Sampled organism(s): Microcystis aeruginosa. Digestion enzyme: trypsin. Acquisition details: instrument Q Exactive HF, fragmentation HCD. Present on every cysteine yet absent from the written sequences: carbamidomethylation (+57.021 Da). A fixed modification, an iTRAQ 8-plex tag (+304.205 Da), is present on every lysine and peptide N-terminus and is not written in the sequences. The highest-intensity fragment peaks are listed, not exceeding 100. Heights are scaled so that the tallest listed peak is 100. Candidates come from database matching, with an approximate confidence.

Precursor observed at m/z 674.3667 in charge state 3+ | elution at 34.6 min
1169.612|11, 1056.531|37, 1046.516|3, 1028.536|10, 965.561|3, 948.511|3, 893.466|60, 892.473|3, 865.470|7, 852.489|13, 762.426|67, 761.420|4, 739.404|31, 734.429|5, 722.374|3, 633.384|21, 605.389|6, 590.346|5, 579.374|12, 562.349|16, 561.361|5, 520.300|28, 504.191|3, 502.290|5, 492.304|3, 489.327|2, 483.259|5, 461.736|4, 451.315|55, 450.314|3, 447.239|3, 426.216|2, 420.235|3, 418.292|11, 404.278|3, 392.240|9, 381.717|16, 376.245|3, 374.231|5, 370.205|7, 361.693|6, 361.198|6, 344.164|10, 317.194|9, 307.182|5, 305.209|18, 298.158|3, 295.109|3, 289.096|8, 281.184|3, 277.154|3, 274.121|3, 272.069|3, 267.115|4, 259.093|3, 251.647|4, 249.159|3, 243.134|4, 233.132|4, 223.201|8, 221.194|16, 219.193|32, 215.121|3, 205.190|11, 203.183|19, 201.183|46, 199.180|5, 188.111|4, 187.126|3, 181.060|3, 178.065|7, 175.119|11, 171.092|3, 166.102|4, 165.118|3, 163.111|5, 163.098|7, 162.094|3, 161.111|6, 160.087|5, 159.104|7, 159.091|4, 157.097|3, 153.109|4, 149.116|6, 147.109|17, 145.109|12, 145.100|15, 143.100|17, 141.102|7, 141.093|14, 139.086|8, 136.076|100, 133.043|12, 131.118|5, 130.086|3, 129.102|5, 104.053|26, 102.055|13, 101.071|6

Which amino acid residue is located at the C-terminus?
K, lysine.

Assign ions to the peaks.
[(451.315, "y1 +K"), (579.374, "y2 +Q"), (739.404, "y3 +C"), (370.205, "y3++"), (852.489, "y4 +I"), (392.240, "b1 +S"), (520.300, "b2 +Q"), (633.384, "b3 +I"), (762.426, "b4 +E"), (893.466, "b5 +M"), (1056.531, "b6 +Y"), (1169.612, "b7 +L"), (561.361, "y2-H2O"), (562.349, "y2-NH3"), (722.374, "y3-NH3"), (361.693, "y3-NH3++"), (502.290, "b2-H2O"), (492.304, "a2"), (605.389, "a3"), (734.429, "a4"), (865.470, "a5"), (1028.536, "a6"), (243.134, "int IE"), (249.159, "int YL-CO"), (267.115, "int MY-CO"), (274.121, "int IC"), (277.154, "int YL"), (289.096, "int CQ"), (295.109, "int MY"), (101.071, "Q immonium"), (102.055, "E immonium"), (104.053, "M immonium"), (133.043, "C(cam) immonium"), (136.076, "Y immonium"), (305.209, "whole tag")]

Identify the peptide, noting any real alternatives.
SQIEMYLICQK
Certainty: 99%

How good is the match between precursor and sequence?
Computed m/z 674.3722, giving -8.1 ppm error.